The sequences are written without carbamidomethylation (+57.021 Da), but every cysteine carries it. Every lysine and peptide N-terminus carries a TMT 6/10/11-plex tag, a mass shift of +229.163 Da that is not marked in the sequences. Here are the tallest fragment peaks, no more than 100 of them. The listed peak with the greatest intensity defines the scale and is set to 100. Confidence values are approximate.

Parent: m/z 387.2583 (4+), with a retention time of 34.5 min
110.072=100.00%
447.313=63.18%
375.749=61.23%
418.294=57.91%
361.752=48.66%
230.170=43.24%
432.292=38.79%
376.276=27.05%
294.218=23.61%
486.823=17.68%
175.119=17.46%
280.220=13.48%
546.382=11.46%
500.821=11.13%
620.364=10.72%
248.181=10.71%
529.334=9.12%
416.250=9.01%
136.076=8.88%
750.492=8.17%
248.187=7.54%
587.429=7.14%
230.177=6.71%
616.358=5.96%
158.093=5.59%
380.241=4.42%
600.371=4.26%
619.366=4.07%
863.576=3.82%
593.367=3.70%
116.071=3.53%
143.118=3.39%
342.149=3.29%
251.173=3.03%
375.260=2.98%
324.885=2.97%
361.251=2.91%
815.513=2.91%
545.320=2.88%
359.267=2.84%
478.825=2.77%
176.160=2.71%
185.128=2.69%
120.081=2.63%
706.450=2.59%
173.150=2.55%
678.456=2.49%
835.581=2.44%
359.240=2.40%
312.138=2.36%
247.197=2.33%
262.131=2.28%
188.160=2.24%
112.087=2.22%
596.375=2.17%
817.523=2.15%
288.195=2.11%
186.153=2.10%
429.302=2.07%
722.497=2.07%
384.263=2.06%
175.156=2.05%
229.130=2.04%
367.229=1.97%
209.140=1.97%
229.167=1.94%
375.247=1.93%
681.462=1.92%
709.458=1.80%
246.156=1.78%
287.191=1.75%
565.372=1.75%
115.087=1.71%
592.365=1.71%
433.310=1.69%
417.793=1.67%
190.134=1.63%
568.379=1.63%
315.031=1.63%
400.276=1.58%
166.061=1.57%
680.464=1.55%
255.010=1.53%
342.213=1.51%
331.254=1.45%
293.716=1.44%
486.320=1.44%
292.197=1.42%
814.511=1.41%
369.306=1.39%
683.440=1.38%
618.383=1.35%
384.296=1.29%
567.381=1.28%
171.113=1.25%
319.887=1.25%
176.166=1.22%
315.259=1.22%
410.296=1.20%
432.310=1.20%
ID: KYIHVAK
Probability: 99%
Other possibilities: n/a
Modified residues: only the fixed ones; Elemental formula: C65[13C]12H127N14[15N]3O15; Calculated mass: 1545.0011 Da; Bond coverage: 6 of 6; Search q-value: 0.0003; Protein match: DNA replication licensing factor MCM3 (MCM3, P25205); Protein positions: 570-576; Organism: Homo sapiens
Peak annotations: 110.072 [imm. H], 136.076 [imm. Y], 143.118 [int(VA-CO)], 171.113 [int(VA)], 230.170 [tag ion], 294.218 [b1^2], 375.749 [b2^2], 376.276 [y1], 429.302 [y2-H2O], 432.292 [b3^2], 447.313 [y2], 500.821 [b4^2], 546.382 [y3], 587.429 [b1], 683.440 [y4], 722.497 [a2], 750.492 [b2], 835.581 [a3], 863.576 [b3]

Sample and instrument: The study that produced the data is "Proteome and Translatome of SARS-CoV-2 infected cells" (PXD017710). This one is from Homo sapiens. Experimental condition: run type: fraction series; material: cells; fraction: 8. Protein cleavage by trypsin. Recorded with HCD fragmentation (instrument: Q Exactive HF).